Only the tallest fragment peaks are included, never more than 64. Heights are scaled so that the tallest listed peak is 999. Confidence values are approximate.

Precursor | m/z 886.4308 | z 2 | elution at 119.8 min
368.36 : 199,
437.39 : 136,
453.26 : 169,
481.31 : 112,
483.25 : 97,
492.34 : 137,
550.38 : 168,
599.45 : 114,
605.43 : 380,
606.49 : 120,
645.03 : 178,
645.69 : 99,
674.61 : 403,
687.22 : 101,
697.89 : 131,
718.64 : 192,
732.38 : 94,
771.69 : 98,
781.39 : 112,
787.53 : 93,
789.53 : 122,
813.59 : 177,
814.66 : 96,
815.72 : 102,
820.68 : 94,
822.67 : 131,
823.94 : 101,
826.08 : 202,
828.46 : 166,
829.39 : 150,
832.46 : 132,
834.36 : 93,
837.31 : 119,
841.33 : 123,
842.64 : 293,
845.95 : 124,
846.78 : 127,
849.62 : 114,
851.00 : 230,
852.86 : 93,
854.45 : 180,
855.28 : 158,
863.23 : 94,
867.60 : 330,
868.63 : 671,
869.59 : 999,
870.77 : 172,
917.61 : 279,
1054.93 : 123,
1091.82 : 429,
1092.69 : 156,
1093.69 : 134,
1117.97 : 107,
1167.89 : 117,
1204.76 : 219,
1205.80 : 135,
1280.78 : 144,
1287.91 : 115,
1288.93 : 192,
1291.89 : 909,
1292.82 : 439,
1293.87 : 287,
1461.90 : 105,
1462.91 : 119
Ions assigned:
492.34	y4
605.43	y5 +L
718.64	y6 +I
789.53	y7 +A
917.61	y8 +Q
1091.82	y9 +C[+71.0371]
1204.76	y10 +L
1291.89	y11 +S
1461.90	y13 +GI
368.36	b3 +M[+15.9949]YG
481.31	b4 +I
1167.89	b10
1280.78	b11 +L
550.38	b5-H2O
453.26	a4
606.49	y5 13C
1092.69	y9 13C
1205.80	y10 13C
1292.82	y11 13C
1462.91	y13 13C
Peptide matches: {"M[+15.9949]YGISLC[+71.0371]QAILDETK": "highly likely"}
Modified residues: oxidation on M1 and propionamide on C7
Formula: C76H126N18O26S2
Theoretical neutral mass: 1770.8532 Da
Precursor error: -3.5 ppm
Explained intensity: 37%
Bonds covered: 10 of 14
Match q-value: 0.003
Residues whose order the peaks leave open: M1-Y2, D12-K15

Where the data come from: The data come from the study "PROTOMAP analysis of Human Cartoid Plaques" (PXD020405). This sample is of Homo sapiens origin. Sample conditions: material: carotid atherosclerotic plaque tissue; clinical group: carotid atherosclerosis; method: SDS-PAGE in-gel tryptic digest, label-free LC-MS/MS; fraction: gel band 14. The peptides result from digestion with trypsin. MS/MS fragmentation: CID. Fragments were measured at unit resolution, so match them within 0.5 m/z.